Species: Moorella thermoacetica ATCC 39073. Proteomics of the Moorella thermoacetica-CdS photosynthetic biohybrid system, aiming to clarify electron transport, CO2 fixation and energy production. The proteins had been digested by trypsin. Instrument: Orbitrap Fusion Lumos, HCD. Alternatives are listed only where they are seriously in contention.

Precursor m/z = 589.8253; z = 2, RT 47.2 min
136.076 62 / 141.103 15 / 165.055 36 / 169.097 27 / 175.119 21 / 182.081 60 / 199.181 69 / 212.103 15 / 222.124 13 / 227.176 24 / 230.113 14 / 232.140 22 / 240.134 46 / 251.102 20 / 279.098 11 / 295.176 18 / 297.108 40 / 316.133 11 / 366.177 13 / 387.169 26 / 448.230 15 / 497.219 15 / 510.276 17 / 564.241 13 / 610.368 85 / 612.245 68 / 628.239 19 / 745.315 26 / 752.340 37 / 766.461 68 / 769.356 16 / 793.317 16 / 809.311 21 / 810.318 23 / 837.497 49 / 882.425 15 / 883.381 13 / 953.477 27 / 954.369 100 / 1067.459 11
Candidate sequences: unidentified
Observed mass: 1177.636 Da